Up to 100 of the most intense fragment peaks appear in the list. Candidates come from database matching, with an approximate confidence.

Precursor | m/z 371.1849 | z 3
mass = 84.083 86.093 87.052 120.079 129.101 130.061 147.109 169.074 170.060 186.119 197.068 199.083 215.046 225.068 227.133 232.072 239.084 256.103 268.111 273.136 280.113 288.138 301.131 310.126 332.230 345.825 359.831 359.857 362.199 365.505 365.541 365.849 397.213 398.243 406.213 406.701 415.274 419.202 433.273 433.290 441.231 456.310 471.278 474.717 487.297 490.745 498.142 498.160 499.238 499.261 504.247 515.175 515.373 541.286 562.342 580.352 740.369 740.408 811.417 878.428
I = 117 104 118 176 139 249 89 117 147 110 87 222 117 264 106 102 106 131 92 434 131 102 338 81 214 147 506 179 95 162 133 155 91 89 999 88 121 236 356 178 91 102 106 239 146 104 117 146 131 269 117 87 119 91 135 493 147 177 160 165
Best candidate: NWAC[Carbamidomethyl]FTGKK
Assignment confidence: 99%
Modifications: carbamidomethylation on C4; Chemical formula: C50H74N14O13S; Calculated mass: 1110.5280 Da; Precursor mass error: +4.3 ppm; Intensity explained: 39%; Bond coverage: 5 of 8; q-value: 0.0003; Species: Homo sapiens; Neutral mass: 1110.533 Da; Order not fixed by the main ion series: N1-W2, G7-K9
Fragment assignments:
ion	m/z
imm F	120.079
y1-H2O	129.101
a2	273.136
b2	301.131
y3	332.230
precursor-NH3^3	365.505
y7-H2O^2	397.213
y7^2	406.213
y4-H2O	415.274
y4	433.273
y8-NH3^2	490.745
b4-NH3	515.175
y5-H2O	562.342
y5	580.352
y6	740.369
y7	811.417

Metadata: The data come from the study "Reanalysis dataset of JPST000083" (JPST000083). The sample is from Homo sapiens. Sample conditions: strain: 414C2 induced pluripotent stem cell line; material: cells. Digestion enzyme: trypsin. Acquired on TripleTOF 5600.